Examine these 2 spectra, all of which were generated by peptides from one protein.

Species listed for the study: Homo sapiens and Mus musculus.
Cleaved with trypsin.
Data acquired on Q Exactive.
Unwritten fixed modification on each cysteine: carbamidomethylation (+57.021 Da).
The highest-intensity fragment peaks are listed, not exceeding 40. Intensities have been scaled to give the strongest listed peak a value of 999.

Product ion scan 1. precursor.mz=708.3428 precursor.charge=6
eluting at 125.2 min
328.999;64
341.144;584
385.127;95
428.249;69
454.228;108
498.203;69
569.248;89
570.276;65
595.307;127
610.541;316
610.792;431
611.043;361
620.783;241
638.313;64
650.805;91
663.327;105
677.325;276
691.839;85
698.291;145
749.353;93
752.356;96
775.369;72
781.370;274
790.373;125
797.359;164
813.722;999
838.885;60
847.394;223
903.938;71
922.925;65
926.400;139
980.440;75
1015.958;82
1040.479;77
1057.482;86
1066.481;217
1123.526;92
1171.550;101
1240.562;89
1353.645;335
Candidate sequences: {"SHCIAEVEKDAIPENLPPLTADFAEDKDVCKNYQEAK": "99%"}
Explained peaks:
int(PEN): 341.144
b3: 385.127
int(KDAI): 428.249
int(IPEN): 454.228
b5: 569.248
y9^2+: 570.276
int(PPLTAD): 595.307
b11^2+: 620.783
y5: 638.313
b12^2+: 677.325
y11^2+: 691.839
b6: 698.291
y12^2+: 749.353
y6: 752.356
y20^3+: 781.370
b14^2+: 790.373
b7: 797.359
y21^3+: 813.722
b15-NH3^2+: 838.885
b15^2+: 847.394
b16^2+: 903.938
y15^2+: 922.925
b8: 926.400
y16^2+: 980.440
y17^2+: 1015.958
y8: 1040.479
y18-H2O^2+: 1057.482
y18^2+: 1066.481
y20^2+: 1171.550
b11: 1240.562
b12: 1353.645

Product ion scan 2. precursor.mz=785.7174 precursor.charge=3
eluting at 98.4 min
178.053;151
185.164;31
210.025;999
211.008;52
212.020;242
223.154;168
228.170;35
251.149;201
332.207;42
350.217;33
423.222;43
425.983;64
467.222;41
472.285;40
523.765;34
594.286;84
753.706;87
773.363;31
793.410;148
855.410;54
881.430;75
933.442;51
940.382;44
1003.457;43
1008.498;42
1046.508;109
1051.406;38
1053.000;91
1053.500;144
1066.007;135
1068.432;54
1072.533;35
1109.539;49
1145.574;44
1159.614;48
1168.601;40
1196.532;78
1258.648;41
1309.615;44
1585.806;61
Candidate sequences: {"HLVDEPQNLIKQNCDQFEK": "99%"}
Explained peaks:
a2: 223.154
b2: 251.149
b3-H2O: 332.207
b3: 350.217
y3: 423.222
b8^2+: 467.222
b9^2+: 523.765
b5: 594.286
y14^2+: 881.430
b8: 933.442
y7: 940.382
y16^2+: 1003.457
y8-NH3: 1051.406
y17^2+: 1053.000
y17^2+ isotope: 1053.500
y8: 1068.432
y18^2+: 1109.539
b10: 1159.614
y9: 1196.532
y10: 1309.615

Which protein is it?
Albumin (ALB, P02769, Bos taurus).

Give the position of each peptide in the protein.
SHCIAEVEKDAIPENLPPLTADFAEDKDVCKNYQEAK (310-346), HLVDEPQNLIKQNCDQFEK (402-420).

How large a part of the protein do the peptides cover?
The sequence coverage is 56 of 607 residues, equal to 9%.